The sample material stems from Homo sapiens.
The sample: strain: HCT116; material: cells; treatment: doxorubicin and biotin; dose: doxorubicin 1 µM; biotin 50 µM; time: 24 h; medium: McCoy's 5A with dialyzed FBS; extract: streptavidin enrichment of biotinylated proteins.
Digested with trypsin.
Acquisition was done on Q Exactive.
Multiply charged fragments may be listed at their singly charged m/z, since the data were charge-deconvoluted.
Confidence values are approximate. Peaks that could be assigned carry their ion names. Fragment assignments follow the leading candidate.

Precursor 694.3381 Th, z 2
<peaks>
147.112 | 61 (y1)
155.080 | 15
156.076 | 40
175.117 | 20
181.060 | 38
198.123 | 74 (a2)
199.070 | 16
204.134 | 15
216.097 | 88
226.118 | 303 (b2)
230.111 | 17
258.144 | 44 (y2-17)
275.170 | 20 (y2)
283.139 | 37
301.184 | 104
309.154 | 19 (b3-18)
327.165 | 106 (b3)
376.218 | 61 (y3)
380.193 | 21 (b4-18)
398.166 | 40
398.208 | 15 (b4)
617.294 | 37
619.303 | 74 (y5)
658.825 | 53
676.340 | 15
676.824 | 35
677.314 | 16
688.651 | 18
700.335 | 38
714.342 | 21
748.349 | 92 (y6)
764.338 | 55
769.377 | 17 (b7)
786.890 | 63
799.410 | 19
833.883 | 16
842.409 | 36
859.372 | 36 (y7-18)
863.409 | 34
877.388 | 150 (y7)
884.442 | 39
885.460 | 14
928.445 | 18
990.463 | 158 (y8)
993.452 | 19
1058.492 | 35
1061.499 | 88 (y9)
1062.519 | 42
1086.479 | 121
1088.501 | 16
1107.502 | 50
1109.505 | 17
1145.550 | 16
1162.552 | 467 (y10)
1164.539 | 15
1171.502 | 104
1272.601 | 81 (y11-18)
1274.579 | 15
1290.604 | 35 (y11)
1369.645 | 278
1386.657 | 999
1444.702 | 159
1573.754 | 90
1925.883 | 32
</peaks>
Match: PQTALEENETQK
P(correct): 0.99
Modifications: none
Calculated mass: 1386.6627 Da
Precursor error: -0.7 ppm
Share of listed intensity explained: 39%
Bond coverage: 10 of 11
Protein: Small ribosomal subunit protein mS23 (MRPS23, Q9Y3D9)
Location: 158-169
Species: Homo sapiens
Stretches of unproven order: N8-E9